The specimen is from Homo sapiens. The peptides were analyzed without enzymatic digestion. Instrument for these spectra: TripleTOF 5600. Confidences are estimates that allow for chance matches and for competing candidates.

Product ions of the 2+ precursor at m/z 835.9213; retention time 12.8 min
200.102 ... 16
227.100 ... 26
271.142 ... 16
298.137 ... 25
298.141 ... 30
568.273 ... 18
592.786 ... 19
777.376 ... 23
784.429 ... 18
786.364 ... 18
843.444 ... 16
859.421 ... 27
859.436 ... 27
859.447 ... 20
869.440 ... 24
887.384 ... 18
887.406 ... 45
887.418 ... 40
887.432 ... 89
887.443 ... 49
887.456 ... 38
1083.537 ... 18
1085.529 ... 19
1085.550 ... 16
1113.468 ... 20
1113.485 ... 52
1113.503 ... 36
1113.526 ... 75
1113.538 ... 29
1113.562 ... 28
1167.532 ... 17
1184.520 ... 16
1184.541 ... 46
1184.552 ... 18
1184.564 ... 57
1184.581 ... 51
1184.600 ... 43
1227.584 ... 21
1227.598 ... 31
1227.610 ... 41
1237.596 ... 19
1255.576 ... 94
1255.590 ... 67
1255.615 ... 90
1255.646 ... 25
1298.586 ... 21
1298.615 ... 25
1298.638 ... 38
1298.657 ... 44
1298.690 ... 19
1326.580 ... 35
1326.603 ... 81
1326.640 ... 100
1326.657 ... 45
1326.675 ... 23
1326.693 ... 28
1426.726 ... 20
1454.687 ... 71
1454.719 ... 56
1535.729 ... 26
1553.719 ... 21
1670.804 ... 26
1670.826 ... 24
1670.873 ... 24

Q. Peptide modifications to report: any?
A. No, none to report.

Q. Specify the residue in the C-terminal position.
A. The residue is valine (V).

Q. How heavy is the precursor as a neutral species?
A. Applying (m/z − 1.00728) × 2 yields 1669.828 Da.

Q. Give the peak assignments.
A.
int(AAQ)	271.142
int(PEA)	298.141
int(PEAAAQ)	568.273
b11++	592.786
b15++	777.376
y8+	784.429
b7+	786.364
a8+	859.421
b8+	887.418
b10+	1113.526
b11-NH3+	1167.532
b11+	1184.552
a12+	1227.598
b12-H2O+	1237.596
b12+	1255.590
a13+	1298.638
y13+	1298.690
b13+	1326.640
b14+	1454.687
b15-H2O+	1535.729
precursor+	1670.826

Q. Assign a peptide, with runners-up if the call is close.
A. NEELRGSTPEAAAQVV (confidence 0.99)

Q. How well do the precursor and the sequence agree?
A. +0.6 ppm, based on a calculated m/z of 835.9208.

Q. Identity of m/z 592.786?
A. mz=592.786; ion=b11++; description=the first 11 residues (NEELRGSTPEA), charge 2+

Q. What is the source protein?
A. Elongation factor 1-gamma (EEF1G, P26641), residues 81 to 96.

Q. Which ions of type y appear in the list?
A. y8 and y13.